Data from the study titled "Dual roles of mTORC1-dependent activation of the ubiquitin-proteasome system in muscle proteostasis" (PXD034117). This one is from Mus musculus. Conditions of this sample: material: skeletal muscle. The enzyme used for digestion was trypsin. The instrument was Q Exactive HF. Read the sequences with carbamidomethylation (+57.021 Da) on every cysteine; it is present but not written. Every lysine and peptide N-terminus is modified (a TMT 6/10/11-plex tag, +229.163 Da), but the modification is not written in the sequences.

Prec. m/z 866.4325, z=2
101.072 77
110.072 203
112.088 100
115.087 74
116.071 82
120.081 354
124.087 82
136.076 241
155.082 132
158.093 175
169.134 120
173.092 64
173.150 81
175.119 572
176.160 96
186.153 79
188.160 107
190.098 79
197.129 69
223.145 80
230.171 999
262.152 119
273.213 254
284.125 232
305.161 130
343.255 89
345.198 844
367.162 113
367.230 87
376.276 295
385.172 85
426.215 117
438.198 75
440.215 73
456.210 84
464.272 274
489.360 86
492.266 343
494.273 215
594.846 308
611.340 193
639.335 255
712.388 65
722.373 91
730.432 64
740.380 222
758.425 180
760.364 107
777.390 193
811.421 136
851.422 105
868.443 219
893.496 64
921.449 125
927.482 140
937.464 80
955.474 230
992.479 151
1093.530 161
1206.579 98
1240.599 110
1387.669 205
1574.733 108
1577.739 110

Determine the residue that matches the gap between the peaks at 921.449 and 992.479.
The separation is 71.030, consistent with alanine (A) at residue mass 71.037.

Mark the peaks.
immonium R-NH3 112.088
immonium F 120.081
internal PG 155.082
y1-NH3+ 158.093
internal TA 173.092
y1+ 175.119
tag ion 230.171
internal PGE 284.125
y2-NH3+ 305.161
b1+ 345.198
internal PGET 385.172
internal PGETA 456.210
a2+ 464.272
b2+ 492.266
y4+ 494.273
a3+ 611.340
b3+ 639.335
a4+ 712.388
b4-H2O+ 722.373
b4+ 740.380
y7-NH3+ 760.364
y7+ 777.390
b5+ 811.421
b6+ 868.443
y9+ 921.449
a7+ 927.482
b7-H2O+ 937.464
b7+ 955.474
y10+ 992.479
y11+ 1093.530
y12+ 1240.599
y13+ 1387.669

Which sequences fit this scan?
DFFTAGSPGETAFR
Posterior probability: 99%
Other candidates: -

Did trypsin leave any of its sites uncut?
No site was missed.

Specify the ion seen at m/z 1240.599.
The peak at m/z 1240.599 is assigned to y12+, which represents the last 12 residues (FTAGSPGETAFR), charge 1+.

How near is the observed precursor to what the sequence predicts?
Since the calculated m/z is 866.4306, the error works out to +2.2 ppm.